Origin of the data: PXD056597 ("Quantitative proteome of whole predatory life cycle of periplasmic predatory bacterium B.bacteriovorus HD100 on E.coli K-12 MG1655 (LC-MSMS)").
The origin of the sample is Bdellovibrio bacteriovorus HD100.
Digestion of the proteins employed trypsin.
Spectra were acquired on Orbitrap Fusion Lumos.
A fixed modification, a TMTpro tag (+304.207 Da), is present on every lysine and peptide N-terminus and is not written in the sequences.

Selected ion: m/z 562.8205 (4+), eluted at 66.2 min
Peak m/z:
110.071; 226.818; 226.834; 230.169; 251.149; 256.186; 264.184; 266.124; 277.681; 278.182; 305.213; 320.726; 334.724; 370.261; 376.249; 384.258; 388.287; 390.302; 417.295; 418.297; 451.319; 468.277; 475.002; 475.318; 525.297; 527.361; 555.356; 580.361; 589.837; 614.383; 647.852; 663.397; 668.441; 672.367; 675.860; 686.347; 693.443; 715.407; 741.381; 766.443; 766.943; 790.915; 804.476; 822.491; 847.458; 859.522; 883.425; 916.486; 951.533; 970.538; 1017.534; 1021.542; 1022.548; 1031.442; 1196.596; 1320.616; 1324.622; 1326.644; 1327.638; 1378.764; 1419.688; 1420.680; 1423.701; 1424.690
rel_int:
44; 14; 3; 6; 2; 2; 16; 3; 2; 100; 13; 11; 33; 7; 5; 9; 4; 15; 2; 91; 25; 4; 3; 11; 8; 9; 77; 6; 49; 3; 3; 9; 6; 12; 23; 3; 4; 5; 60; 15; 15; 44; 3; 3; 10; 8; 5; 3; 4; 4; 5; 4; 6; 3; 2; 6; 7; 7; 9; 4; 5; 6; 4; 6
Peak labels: 451.32 y1 | 580.36 y2 | 693.44 y3 | 822.49 y4 | 951.53 y5 | 589.84 y7^2 | 675.86 y9^2 | 741.38 y10^2 | 790.92 y11^2 | 847.46 y12^2 | 418.30 b1 | 555.36 b2 | 278.18 b2^2 | 668.44 b3 | 334.72 b3^2 | 384.26 b4^2 | 804.48 y4-18 | 390.30 a1 | 527.36 a2 | 251.15 int. HL | 110.07 Imm-H | 305.21 tag ion
Sequences that fit:
#1 IHLVMGDAREELEK | 0.99
Elemental formula: C86[13C]14H168N22[15N]4O29S | Precursor error: -0.6 ppm | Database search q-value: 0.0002 | Protein match: O-methyltransferase (Bd0381, Q6MQS9) | Residues: 117-130 | Neutral mass: 2247.253 Da | Order not shown by the fragments: G6-D7, A8-R9